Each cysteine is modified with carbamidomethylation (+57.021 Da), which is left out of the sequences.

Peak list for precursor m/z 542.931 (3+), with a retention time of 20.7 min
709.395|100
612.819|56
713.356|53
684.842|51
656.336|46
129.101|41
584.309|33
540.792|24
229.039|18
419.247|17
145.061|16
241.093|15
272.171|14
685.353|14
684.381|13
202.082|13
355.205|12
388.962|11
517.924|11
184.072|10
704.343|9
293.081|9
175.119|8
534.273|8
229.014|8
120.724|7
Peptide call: GGSGGSGSGGEKPSGPVPR
Assignment confidence: confident
Other contenders: none found
Modified residues: none
Theoretical neutral mass: 1625.7758 Da
Cleavages seen: 10 of 18
Protein: Dystrophia myotonica WD repeat-containing protein (DMWD, Q09019)
Protein positions: 552-570
Organism: Homo sapiens
Residues the ladder does not order: G1-S3, G9-E11, P13-V17
Annotation:
* 175.119 = y1+
* 272.171 = y2+
* 709.395 = y7+
* 355.205 = y7++
* 419.247 = y8++
* 540.792 = y11++
* 584.309 = y12++
* 612.819 = y13++
* 656.336 = y14++
* 684.842 = y15++
* 713.356 = y16++
* 202.082 = b3+
* 704.343 = y16-H2O++
* 184.072 = b3-H2O+
* 241.093 = b4-H2O+
* 145.061 = internal GS

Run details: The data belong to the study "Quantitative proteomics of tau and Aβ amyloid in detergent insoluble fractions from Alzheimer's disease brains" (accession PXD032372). Source species: Homo sapiens. Sarkosyl-insoluble pellets from frontal cortex of Alzheimer's disease brains were analysed by quantitative proteomics to measure amyloid-beta and tau peptides and their modifications. All runs are from AD brains; there is no control group. enzyme=trypsin. Mass spectrometer: Orbitrap Eclipse. Fragmentation method: HCD.